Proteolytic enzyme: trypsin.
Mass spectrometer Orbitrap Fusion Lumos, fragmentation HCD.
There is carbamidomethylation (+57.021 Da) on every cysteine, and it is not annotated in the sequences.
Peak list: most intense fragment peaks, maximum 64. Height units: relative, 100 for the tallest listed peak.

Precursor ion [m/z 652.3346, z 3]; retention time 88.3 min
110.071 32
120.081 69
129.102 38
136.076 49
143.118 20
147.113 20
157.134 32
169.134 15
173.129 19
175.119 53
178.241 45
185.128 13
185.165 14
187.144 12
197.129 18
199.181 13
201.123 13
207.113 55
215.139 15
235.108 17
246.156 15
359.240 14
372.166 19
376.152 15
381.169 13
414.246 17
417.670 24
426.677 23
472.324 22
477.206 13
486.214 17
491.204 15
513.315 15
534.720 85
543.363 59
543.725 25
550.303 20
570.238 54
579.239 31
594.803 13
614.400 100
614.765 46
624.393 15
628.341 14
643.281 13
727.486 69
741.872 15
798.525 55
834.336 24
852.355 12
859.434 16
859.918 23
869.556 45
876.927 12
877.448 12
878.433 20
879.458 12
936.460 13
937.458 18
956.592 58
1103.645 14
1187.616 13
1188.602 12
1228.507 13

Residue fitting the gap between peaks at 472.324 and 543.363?
Taking the difference yields 71.039, in agreement with alanine (A), residue mass 71.037.

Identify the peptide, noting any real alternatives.
HTHGTGCTFSAALAALLAR (99%)

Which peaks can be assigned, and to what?
H immonium (110.071) | F immonium (120.081) | int. AL-CO (157.134) | y1 (175.119) | int. AL (185.128) | int. FS-CO (207.113) | int. FS (235.108) | y2 (246.156) | y3 (359.240) | b7²⁺ (376.152) | b8-H2O²⁺ (417.670) | b8²⁺ (426.677) | y4 (472.324) | b9-H2O²⁺ (491.204) | b10-H2O²⁺ (534.720) | y5 (543.363) | b10²⁺ (543.725) | b11-H2O²⁺ (570.238) | b11²⁺ (579.239) | y6 (614.400) | b12²⁺ (614.765) | y7 (727.486) | y8 (798.525) | b8-H2O (834.336) | b8 (852.355) | y9 (869.556) | y10 (956.592) | y11 (1103.645) | b12 (1228.507)

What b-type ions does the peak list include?
b7, b8, b10, b11 and b12.